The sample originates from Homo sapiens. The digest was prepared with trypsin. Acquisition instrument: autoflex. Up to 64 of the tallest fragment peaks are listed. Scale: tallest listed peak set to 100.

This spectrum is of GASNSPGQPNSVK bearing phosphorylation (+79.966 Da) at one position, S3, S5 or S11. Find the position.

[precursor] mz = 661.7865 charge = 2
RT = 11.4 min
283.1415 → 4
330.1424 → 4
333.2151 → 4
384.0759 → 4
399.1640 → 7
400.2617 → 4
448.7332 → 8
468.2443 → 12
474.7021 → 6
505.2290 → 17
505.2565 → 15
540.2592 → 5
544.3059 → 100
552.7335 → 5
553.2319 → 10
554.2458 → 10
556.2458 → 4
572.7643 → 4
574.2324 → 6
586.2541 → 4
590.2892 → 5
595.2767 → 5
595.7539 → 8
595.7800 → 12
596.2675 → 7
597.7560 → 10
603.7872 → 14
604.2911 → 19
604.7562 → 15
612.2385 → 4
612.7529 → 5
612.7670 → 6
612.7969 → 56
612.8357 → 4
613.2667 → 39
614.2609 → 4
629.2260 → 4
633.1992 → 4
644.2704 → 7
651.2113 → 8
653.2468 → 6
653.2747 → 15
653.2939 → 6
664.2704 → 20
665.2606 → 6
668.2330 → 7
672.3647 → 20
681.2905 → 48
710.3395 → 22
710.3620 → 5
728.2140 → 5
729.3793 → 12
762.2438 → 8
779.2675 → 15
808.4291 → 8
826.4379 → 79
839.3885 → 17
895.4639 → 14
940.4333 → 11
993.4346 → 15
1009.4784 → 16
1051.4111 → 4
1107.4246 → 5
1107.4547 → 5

With the modification at S5, the peptide reads GASNS[Phospho]PGQPNSVK. Ion(s) b4 at 330.1424, y10++ at 554.2458 and y9 at 993.4346: match for S5, no match for S3. The modification must be on S5, not on S11, to fit y5 at 544.3059, y6 at 672.3647 and y8 at 826.4379.

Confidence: 0.99
Interpreted peaks: {"b4": 330.1424, "y3": 333.2151, "b5-H3PO4": 399.1640, "y10-H3PO4++": 505.2565, "y5": 544.3059, "b7-H3PO4": 553.2319, "y10++": 554.2458, "y11++": 597.7560, "parent-H3PO4++": 612.7969, "b7-H2O": 633.1992, "b7": 651.2113, "parent-NH3++": 653.2747, "y6": 672.3647, "b8-H3PO4": 681.2905, "y7": 729.3793, "b8-NH3": 762.2438, "b8": 779.2675, "y8-H2O": 808.4291, "y8": 826.4379, "y9-H3PO4": 895.4639, "y9": 993.4346}